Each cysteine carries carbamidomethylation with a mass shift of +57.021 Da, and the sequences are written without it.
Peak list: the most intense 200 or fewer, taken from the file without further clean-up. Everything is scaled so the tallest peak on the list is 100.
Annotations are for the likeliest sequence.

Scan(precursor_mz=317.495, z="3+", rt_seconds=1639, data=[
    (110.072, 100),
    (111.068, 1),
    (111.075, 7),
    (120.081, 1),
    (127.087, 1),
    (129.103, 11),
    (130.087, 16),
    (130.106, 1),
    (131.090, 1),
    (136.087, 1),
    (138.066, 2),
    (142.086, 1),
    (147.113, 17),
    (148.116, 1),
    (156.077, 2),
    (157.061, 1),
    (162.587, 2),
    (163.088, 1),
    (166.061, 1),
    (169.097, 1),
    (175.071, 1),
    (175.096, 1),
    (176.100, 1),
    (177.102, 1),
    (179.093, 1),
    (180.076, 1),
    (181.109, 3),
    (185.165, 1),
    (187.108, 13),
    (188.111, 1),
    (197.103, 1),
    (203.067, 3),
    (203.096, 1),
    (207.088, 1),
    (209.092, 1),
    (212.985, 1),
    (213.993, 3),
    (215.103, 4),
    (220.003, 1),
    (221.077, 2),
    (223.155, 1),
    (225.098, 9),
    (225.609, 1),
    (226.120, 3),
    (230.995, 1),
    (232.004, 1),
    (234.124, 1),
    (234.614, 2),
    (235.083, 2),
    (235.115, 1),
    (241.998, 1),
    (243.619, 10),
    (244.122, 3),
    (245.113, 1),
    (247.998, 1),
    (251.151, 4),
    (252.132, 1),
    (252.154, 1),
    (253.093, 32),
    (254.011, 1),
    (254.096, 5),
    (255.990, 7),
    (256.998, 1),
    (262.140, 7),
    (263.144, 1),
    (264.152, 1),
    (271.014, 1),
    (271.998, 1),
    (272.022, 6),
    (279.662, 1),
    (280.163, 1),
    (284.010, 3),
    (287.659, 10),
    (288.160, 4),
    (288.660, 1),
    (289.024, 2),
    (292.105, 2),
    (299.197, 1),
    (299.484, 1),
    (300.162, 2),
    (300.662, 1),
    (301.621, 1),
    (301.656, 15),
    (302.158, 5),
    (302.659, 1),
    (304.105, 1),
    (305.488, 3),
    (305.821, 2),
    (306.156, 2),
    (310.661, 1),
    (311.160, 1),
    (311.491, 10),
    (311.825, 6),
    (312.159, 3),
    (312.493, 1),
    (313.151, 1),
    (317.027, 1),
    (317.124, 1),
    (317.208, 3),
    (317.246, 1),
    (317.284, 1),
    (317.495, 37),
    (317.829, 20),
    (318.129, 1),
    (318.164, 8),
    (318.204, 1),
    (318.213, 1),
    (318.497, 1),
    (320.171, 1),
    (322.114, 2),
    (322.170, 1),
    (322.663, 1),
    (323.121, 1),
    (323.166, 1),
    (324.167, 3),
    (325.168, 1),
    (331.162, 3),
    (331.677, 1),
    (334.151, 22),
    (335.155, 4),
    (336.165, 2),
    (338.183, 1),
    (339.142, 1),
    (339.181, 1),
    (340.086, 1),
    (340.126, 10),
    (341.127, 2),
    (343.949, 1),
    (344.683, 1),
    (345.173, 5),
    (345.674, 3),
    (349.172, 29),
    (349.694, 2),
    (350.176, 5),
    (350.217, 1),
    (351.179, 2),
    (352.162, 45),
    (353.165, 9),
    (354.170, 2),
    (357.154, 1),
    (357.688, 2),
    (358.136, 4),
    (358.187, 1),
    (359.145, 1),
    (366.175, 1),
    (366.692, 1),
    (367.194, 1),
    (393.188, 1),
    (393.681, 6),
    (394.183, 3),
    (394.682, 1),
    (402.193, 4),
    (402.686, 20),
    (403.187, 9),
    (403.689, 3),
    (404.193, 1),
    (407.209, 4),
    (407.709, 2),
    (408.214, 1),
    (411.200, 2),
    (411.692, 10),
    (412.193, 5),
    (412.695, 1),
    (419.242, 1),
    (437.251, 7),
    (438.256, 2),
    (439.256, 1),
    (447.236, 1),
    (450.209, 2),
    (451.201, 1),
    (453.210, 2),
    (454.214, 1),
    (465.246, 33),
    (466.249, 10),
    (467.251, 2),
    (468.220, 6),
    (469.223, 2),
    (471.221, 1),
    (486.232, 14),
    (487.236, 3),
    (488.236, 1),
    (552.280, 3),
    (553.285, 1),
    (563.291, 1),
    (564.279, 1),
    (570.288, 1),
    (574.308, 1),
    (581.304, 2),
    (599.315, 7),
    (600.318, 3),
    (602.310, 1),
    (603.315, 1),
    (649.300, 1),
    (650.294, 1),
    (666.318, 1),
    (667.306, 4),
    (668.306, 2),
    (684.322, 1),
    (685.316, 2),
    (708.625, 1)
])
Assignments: [(147.113, "y1"), (262.140, "y2"), (349.172, "y3"), (486.232, "y4"), (243.619, "y4++"), (599.315, "y5"), (300.162, "y5++"), (349.694, "y6++"), (407.209, "y7++"), (253.093, "b2"), (352.162, "b3"), (465.246, "b4"), (602.310, "b5"), (301.656, "b5++"), (345.173, "b6++"), (402.686, "b7++"), (129.103, "y1-H2O"), (130.087, "y1-NH3"), (245.113, "y2-NH3"), (331.162, "y3-H2O"), (468.220, "y4-H2O"), (234.614, "y4-H2O++"), (581.304, "y5-H2O"), (235.083, "b2-H2O"), (334.151, "b3-H2O"), (447.236, "b4-H2O"), (336.165, "b6-H2O++"), (393.681, "b7-H2O++"), (225.098, "a2"), (324.167, "a3"), (437.251, "a4"), (574.308, "a5"), (311.491, "precursor-H2O+++"), (317.495, "precursor+++"), (175.071, "SD-CO internal"), (187.108, "DV-CO internal"), (203.067, "SD internal"), (215.103, "DV internal"), (223.155, "LH-CO internal"), (251.151, "LH internal"), (320.171, "LHS-H2O internal"), (322.114, "HSD-H2O internal"), (338.183, "LHS internal"), (340.126, "HSD internal"), (350.217, "VLH internal"), (453.210, "LHSD internal"), (110.072, "H immonium"), (111.075, "H immonium isotope"), (130.106, "y1-H2O isotope"), (131.090, "y1-NH3 isotope"), (148.116, "y1 isotope"), (188.111, "DV-CO internal isotope"), (235.115, "y4-H2O++ isotope"), (244.122, "y4++ isotope"), (252.154, "LH internal isotope"), (254.096, "b2 isotope"), (263.144, "y2 isotope"), (300.662, "y5++ isotope"), (302.158, "b5++ isotope"), (302.659, "b5++ 2nd isotope"), (311.825, "precursor-H2O+++ isotope"), (312.159, "precursor-H2O+++ 2nd isotope"), (312.493, "precursor-H2O+++ 3rd isotope"), (317.829, "precursor+++ isotope"), (318.164, "precursor+++ 2nd isotope"), (318.497, "precursor+++ 3rd isotope"), (325.168, "a3 isotope"), (335.155, "b3-H2O isotope"), (341.127, "HSD internal isotope"), (345.674, "b6++ isotope"), (350.176, "y3 isotope"), (351.179, "y3 2nd isotope"), (353.165, "b3 isotope"), (354.170, "b3 2nd isotope"), (394.183, "b7-H2O++ isotope"), (394.682, "b7-H2O++ 2nd isotope"), (403.187, "b7++ isotope"), (403.689, "b7++ 2nd isotope"), (404.193, "b7++ 3rd isotope"), (407.709, "y7++ isotope"), (408.214, "y7++ 2nd isotope"), (438.256, "a4 isotope"), (439.256, "a4 2nd isotope"), (454.214, "LHSD internal isotope"), (466.249, "b4 isotope"), (467.251, "b4 2nd isotope"), (469.223, "y4-H2O isotope"), (487.236, "y4 isotope"), (488.236, "y4 2nd isotope"), (600.318, "y5 isotope"), (603.315, "b5 isotope")]
Peptide: HDVLHSDK
Estimated probability: 99%
Could also be: none close
Elemental formula: C40H63N13O14
Monoisotopic mass: 949.4617 Da
Explained intensity: 81%
Backbone bonds with an ion: 7 of 7
Source protein: Cyclin-dependent kinase 5 (CDK5, Q00535)
Residues: 67-74
Protein's organism: Homo sapiens
Order not shown by the fragments: none

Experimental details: Sample: Homo sapiens. Fragmentation technique: HCD.